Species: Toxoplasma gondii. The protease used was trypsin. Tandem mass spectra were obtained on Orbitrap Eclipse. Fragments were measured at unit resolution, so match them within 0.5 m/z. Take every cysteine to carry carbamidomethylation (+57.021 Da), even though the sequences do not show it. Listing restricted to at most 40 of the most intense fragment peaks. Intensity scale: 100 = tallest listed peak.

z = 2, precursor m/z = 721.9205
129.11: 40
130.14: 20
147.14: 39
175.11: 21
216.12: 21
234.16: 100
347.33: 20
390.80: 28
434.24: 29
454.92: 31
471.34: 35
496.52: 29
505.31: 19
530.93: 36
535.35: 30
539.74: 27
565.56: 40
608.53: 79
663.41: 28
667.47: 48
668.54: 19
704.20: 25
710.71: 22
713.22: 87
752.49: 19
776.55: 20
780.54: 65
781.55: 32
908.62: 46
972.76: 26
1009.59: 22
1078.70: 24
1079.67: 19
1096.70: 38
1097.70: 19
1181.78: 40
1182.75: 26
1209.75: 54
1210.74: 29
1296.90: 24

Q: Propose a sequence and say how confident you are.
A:
#1 SRLNPVIQTSLSK [99%]

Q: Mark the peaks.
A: {"y1 +K": 147.14, "y2 +S": 234.16, "y3 +L": 347.33, "y4 +S": 434.24, "y5 +T": 535.35, "y6 +Q": 663.41, "y7 +I": 776.55, "y9 +PV": 972.76, "b4": 471.34, "b6 +PV": 667.47, "b7 +I": 780.54, "b7^2": 390.80, "b8 +Q": 908.62, "b8^2": 454.92, "b9 +T": 1009.59, "b9^2": 505.31, "b10 +S": 1096.70, "b11 +L": 1209.75, "b12 +S": 1296.90, "y1-H2O": 129.11, "b10-H2O": 1078.70, "a7": 752.49, "a2 or y2-H2O": 216.12, "p-H2O^2": 713.22, "b6 isotope": 668.54, "b7 isotope": 781.55, "b10 isotope": 1097.70, "b11 isotope": 1210.74}

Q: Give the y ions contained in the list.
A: y1, y2, y3, y4, y5, y6, y7 and y9.

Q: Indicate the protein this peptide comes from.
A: Uncharacterized protein (TGME49_250820, A0A125YIE5), residues 1096 to 1108.